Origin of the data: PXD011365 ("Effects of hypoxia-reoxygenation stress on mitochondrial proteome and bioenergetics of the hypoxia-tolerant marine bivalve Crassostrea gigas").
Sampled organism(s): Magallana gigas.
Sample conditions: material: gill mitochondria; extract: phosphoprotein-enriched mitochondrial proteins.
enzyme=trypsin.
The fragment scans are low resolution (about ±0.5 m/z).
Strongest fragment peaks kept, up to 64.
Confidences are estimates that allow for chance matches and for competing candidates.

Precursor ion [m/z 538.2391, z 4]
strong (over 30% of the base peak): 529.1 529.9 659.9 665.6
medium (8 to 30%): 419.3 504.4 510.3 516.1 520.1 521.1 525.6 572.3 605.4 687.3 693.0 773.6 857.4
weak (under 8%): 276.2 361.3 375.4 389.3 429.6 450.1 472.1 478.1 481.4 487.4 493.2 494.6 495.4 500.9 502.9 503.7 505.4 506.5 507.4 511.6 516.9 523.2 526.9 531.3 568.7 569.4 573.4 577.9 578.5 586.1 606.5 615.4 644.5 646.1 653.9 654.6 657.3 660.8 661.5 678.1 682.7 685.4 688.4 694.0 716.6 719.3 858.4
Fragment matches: 419.3: y4, 504.4: y8^2+, 516.1: b13^3+, 572.3: b10^2+, 605.4: y5, 606.5: y5 13C, 657.3: b6, 665.6: y16^3+, 719.3: y6, 773.6: b13^2+, 857.4: b14-18^2+
Top hit: GVTHFDENKDC(cam)QNWNTGK
Est. probability: 0.98
Other contenders: none found
Molecular formula: C90H132N28O32S | Monoisotopic mass: 2148.9283 Da | Mass error: -0.5 ppm | Explained intensity: 33% | Cleavages seen: 6 of 17 | Measured neutral mass: 2148.927 Da